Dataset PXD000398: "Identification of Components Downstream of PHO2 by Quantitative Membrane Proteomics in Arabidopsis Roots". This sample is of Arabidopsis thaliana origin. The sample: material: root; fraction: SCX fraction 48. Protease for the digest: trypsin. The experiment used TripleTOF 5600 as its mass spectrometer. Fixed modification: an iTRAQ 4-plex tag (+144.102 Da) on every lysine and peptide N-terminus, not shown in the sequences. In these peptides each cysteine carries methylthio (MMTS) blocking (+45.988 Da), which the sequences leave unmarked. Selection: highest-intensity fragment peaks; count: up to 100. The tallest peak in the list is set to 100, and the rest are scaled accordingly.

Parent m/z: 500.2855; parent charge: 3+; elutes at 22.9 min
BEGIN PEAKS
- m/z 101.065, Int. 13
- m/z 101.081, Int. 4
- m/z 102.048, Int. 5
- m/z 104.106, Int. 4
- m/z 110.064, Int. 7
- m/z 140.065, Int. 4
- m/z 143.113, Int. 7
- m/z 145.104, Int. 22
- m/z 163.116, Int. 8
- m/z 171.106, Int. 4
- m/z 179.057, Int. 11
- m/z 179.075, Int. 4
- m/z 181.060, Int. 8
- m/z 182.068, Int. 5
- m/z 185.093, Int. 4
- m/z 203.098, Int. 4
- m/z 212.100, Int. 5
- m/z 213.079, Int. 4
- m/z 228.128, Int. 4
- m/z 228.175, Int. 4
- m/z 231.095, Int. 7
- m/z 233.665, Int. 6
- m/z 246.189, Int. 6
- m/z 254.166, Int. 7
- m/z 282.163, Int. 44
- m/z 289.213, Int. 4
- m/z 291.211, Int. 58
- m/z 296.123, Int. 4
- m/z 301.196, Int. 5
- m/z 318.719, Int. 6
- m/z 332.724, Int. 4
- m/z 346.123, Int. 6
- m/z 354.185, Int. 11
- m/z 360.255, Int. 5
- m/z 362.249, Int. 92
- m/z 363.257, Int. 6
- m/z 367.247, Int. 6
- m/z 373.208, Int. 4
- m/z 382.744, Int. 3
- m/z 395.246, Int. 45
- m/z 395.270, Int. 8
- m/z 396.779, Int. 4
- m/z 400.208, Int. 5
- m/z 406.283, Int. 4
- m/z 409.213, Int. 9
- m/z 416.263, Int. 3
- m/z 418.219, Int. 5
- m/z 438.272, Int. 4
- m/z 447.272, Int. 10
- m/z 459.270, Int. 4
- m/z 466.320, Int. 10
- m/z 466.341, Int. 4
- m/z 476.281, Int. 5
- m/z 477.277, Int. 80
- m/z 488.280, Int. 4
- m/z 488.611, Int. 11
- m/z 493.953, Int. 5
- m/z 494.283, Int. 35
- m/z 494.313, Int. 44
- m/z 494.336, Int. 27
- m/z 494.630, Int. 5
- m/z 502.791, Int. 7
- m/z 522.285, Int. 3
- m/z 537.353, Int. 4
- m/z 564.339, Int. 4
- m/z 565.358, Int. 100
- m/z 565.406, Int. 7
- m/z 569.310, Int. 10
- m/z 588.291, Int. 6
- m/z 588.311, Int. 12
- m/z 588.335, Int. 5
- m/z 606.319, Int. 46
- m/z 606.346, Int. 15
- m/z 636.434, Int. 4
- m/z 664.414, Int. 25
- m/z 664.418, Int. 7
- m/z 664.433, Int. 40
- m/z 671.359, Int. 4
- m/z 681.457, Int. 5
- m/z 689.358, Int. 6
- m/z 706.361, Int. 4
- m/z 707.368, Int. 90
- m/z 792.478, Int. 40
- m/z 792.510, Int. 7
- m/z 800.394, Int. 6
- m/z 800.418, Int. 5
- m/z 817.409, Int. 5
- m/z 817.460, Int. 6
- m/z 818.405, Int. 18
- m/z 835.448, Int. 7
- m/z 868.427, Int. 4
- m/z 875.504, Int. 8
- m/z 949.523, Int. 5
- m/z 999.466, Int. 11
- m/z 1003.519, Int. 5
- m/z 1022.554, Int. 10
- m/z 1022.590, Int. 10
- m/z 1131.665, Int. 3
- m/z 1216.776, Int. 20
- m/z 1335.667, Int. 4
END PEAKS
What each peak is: 291.21 is y1 +K, 362.25 is y2 +A, 477.28 is y3 +D, 606.32 is y4 +E, 707.37 is y5 +T, 354.19 is y5^2, 418.22 is y6^2 +Q, 282.16 is b1 +H, 395.25 is b2 +L, 494.31 is b3 +V, 565.36 is b4 +A, 664.43 is b5 +V, 792.48 is b6 +Q, 447.27 is b7^2 +T, 1022.59 is b8 +E, 569.31 is b9^2 +D, 459.27 is y3-18, 588.31 is y4-18, 689.36 is y5-18, 817.41 is y6-18, 818.41 is y6-17, 409.21 is y6-18^2, 438.27 is b7-18^2, 502.79 is b8-18^2, 466.32 is a3, 494.28 is p-18^3, 231.10 is int TE, 346.12 is int TED
What it could be:
1) HLVAVQTEDAK (confident)
Modifications: only the fixed ones
Matched intensity: 64%
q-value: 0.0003
Observed mass: 1497.835 Da
Order not shown by the fragments: none